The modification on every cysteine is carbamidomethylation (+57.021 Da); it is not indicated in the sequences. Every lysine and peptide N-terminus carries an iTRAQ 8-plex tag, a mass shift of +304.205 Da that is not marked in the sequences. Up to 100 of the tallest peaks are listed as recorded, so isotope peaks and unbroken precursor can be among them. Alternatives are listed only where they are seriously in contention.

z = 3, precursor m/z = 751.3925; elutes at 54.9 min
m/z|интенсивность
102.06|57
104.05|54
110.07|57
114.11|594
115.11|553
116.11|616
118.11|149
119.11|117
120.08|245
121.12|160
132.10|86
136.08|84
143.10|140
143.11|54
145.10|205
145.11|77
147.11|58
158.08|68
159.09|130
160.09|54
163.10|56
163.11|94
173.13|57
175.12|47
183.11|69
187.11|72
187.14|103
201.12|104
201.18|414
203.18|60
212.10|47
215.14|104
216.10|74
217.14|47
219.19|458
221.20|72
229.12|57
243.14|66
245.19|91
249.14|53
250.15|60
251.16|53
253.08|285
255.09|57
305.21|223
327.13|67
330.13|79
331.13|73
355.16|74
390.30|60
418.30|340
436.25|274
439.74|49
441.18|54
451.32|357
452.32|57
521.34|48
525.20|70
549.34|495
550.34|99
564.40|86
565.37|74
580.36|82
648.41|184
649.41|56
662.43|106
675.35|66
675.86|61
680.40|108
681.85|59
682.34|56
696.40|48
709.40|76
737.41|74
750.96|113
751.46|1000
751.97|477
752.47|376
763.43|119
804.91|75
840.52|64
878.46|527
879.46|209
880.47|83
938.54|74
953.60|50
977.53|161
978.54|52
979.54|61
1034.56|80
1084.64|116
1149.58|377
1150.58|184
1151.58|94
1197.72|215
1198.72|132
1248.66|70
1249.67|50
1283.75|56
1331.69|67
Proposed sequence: MIVDDVGDVTVTNDGATIL, very strong
Theoretical neutral mass: 2251.1560 Da; Error: -0.2 ppm; Cleavages seen: 9 of 18; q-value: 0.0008; Organism: Penaeus vannamei; Observed mass: 2251.156 Da; Residues the ladder does not order: G7-D8, V9-T17
Marked peaks:
* 104.05 = immonium M
* 114.11 = reporter ion
* 115.11 = reporter ion
* 116.11 = reporter ion
* 118.11 = reporter ion
* 119.11 = reporter ion
* 121.12 = reporter ion
* 132.10 = y1
* 245.19 = y2
* 330.13 = int VDD
* 331.13 = int TND
* 436.25 = b1
* 521.34 = a2
* 549.34 = b2
* 550.34 = b2 13C
* 648.41 = b3
* 649.41 = b3 13C
* 763.43 = b4
* 878.46 = b5
* 879.46 = b5 13C
* 880.47 = b5 13C2
* 977.53 = b6
* 1149.58 = b8
* 1150.58 = b8 13C
* 1151.58 = b8 13C2
* 1331.69 = b10-H2O

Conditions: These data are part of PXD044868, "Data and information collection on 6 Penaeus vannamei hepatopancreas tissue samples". Source species: Penaeus vannamei. The sample: material: hepatopancreas; treatment: white spot syndrome virus infection; time: 12 h post infection. The protease used was trypsin. MS/MS acquired on Q Exactive HF.